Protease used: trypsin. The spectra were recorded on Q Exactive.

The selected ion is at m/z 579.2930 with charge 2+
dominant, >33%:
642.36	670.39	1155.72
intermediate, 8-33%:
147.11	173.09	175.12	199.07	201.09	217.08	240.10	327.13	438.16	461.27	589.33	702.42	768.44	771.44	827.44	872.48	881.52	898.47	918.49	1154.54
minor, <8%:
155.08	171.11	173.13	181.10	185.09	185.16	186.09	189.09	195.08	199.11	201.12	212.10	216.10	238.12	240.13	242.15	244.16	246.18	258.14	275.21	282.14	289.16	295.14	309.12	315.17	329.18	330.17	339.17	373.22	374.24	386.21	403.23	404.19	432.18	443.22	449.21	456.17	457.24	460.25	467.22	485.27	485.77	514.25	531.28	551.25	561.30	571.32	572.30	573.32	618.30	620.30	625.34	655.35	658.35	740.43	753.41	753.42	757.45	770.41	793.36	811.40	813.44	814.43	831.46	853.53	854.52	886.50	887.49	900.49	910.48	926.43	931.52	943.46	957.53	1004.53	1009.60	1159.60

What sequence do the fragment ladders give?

The precursor at m/z 579.2930, charge 2+, has a neutral mass of 1156.571 Da.

y series, C-terminal residue first, counted from water plus a proton (19.018):
y1 147.11: +128.09 = K
y2 246.18: +99.07 = V
y3 374.24: +128.06 = Q
y4 461.27: +87.03 = S
y5 589.33: +128.06 = Q
y6 702.42: +113.09 = L/I
y7 831.46: +129.04 = E
y8 918.49: +87.03 = S
Gap between the last y ion and the whole peptide (MH+): 239.09 = a gap (residues unknown)

Series: b; read from: N-terminus; start: a proton (1.007):
b? 240.10: +239.09 = a gap (residues unknown)
b? 327.13: +87.03 = S
b? 456.17: +129.04 = E

Sequence with mass gaps: [gap 239.09]SELQSQVK. L stands for leucine or isoleucine, which have the same mass.

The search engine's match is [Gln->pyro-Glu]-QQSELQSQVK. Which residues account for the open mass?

Gap 239.09 -> [Gln->pyro-Glu]-QQ (239.091)
Whole peptide: calculated 1156.572 Da, measured 1156.571.

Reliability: high
Identified fragments: y1 = 147.11, a2 = 212.10, b2 = 240.10, y2 = 246.18, b3-H2O = 309.12, int SQV = 315.17, b3 = 327.13, int LQS = 329.18, int SEL = 330.17, y3 = 374.24, b4-H2O = 438.16, int QSQV = 443.22, b4 = 456.17, int LQSQ = 457.24, y4 = 461.27, b5-H2O = 551.25, y5-H2O = 571.32, y5-NH3 = 572.30, y5 = 589.33, y6 = 702.42, y7-NH3 = 814.43, y7 = 831.46, y8 = 918.49